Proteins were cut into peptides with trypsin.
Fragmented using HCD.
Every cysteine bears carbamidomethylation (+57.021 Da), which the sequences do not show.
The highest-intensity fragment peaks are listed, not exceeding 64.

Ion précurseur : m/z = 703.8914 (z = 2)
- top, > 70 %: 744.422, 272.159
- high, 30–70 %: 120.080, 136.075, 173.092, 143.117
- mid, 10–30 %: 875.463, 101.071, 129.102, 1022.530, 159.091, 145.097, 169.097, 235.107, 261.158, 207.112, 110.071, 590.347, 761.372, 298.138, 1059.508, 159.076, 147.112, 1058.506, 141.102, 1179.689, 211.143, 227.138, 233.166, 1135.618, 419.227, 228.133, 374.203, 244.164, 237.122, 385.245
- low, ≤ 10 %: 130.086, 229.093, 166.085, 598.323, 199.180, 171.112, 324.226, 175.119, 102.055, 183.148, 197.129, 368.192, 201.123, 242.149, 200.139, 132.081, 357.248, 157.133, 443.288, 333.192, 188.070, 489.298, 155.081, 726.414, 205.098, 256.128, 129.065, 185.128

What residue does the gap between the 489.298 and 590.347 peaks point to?
Between the peaks lies a gap of 101.049, matching threonine (T), for which the residue mass is 101.048.

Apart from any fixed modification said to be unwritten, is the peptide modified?
Modifications to report: none.

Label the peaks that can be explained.
147.112 is y1 | 489.298 is y4 | 590.347 is y5 | 744.422 is y7 | 875.463 is y8 | 1022.530 is y9 | 1135.618 is y10 | 159.076 is b2 | 272.159 is b3 | 385.245 is b4 | 129.102 is y1-H2O | 130.086 is y1-NH3 | 726.414 is y7-H2O | 244.164 is a3 | 357.248 is a4 | 256.128 is int(PGT) | 101.071 is Imm-Q | 120.080 is Imm-F

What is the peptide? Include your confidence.
* TGIIFMPGTTQLK (0.99)

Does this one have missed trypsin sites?
None.

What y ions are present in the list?
y1, y4, y5, y7, y8, y9 and y10.

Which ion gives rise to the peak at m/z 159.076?
m/z: 159.076 | Ion: b2 | Description: the first 2 residues (TG), charge 1+